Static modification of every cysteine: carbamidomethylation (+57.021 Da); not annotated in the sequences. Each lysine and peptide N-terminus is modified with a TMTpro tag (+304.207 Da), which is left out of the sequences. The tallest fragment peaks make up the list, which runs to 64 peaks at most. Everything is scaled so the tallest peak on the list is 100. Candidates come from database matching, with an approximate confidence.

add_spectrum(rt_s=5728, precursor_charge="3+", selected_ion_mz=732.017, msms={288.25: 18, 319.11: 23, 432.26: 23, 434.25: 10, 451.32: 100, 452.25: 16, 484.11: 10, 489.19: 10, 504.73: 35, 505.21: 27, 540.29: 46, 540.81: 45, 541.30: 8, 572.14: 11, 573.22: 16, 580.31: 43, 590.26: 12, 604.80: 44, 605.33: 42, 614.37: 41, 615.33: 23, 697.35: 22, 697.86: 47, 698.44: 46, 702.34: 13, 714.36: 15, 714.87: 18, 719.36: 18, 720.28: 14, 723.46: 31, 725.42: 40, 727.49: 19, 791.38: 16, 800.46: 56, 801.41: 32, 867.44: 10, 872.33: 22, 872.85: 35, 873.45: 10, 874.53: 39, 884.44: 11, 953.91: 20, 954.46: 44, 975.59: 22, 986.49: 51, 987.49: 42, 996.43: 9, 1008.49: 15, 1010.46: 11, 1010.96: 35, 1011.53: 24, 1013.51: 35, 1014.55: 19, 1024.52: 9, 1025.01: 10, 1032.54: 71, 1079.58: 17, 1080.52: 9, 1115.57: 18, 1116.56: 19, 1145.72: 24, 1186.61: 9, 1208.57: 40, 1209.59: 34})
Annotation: 288.25 y2, 451.32 y3, 614.37 y4, 800.46 y6, 986.49 y7, 1115.57 y8, 1186.61 y9, 434.25 b1, 725.42 b4, 1008.49 b7, 1079.58 b8, 540.29 b8^2, 1208.57 b9, 604.80 b9^2, 697.86 b10^2, 872.85 b13^2, 953.91 b14^2, 1010.96 b15^2, 452.25 y3 M+1, 801.41 y6 M+1, 1080.52 b8 M+1, 1209.59 b9 M+1
Likeliest peptide: ESGFPDAAEWADYYLR
Posterior probability: 0.99
Modifications: only the fixed ones
Elemental formula: C95[13C]7H141N21[15N]2O31
Monoisotopic mass: 2193.0339 Da
Share of listed intensity explained: 43%
Backbone bonds with an ion: 10 of 15
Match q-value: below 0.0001
Species: Streptomyces formicae
Observed mass: 2193.029 Da
Order not shown by the fragments: S2-F4, P5-A7, A11-D12

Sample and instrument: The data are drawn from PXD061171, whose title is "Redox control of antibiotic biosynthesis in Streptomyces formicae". Origin (species): Streptomyces formicae. The sample: material: whole-cell biomass; medium: SFM agar; time: 5 days growth. enzyme=trypsin. These are CID spectra acquired on Orbitrap Eclipse. Expect fragment mass errors of up to 0.5 m/z.